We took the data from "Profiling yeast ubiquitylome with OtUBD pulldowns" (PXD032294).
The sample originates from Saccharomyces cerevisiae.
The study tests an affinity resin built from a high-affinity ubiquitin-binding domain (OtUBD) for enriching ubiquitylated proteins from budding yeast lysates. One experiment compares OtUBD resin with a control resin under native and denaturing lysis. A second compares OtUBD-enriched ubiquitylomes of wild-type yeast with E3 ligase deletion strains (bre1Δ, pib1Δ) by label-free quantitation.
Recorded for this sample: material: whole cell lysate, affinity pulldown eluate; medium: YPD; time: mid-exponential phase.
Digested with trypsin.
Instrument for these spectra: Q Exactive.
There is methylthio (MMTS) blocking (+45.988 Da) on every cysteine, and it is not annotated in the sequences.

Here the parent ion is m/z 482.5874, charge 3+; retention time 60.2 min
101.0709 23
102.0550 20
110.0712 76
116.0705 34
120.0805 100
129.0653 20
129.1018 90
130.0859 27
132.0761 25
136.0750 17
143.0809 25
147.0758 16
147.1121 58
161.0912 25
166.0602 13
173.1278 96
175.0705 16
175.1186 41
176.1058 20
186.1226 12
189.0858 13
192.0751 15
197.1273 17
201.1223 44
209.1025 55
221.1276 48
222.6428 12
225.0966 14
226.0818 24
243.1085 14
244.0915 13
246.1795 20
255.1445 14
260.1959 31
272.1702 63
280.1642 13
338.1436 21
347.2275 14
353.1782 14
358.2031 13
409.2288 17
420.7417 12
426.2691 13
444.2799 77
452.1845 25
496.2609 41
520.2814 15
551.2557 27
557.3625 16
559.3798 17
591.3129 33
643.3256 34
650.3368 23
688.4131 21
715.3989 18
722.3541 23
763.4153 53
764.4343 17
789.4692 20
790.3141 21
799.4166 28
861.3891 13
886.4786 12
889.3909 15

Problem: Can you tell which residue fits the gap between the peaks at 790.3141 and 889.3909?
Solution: Spacing 99.0768 -> valine (V), residue mass 99.0684.

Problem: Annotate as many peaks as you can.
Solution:
ion	m/z
y1	147.1121
y2	246.1795
y3	347.2275
y4	444.2799
y4^2+	222.6428
y5	557.3625
y8	886.4786
b2	189.0858
b7	790.3141
b8	889.3909
y1-H2O	129.1018
y1-NH3	130.0859
y4-H2O	426.2691
a2	161.0912
a8	861.3891
imm E	102.0550

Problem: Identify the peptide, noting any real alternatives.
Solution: STNEKDDVLPTVK - high

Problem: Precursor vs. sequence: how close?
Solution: Calculated m/z: 482.5876; error: -0.4 ppm.

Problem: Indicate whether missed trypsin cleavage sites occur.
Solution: After K5; 1 in total.

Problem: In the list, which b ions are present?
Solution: b2, b7 and b8.

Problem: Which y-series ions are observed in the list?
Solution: y1, y2, y3, y4, y5 and y8.